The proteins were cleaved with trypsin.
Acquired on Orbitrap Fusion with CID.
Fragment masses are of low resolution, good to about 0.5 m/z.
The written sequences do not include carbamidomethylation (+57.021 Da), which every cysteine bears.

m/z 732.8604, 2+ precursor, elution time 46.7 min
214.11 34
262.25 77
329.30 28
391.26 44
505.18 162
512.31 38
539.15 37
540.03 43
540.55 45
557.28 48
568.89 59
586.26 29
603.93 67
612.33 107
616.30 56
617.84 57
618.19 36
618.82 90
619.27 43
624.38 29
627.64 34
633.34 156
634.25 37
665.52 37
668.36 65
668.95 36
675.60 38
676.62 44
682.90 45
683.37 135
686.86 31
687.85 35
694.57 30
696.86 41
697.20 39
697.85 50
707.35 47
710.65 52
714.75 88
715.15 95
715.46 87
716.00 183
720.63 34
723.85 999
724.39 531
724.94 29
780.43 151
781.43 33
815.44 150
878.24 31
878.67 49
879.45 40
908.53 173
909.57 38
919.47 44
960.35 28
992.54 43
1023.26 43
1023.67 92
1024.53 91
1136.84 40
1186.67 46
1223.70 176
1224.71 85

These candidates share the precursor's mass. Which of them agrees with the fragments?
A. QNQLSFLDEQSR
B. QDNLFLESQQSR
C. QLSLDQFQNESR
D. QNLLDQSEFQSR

The answer is C, QLSLDQFQNESR. Compare the matched b and y ions: 3 for A, 3 for B, 16 for C and 2 for D.

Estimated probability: 0.99
Marked peaks:
ion	m/z
y2 +SR	262.25
y3 +E	391.26
y4 +N	505.18
y5 +Q	633.34
y6 +F	780.43
y7 +Q	908.53
y8 +D	1023.67
y8^2	512.31
y9^2 +L	568.89
y10 +S	1223.70
y10^2	612.33
y11^2 +L	668.95
b3 +QLS	329.30
b5 +LD	557.28
y5-NH3	616.30
b6-NH3	668.36
b7-NH3	815.44
b10-NH3	1186.67
p-H2O^2	723.85
y5 13C	634.25
y6 13C	781.43
y7 13C	909.57
y10 13C	1224.71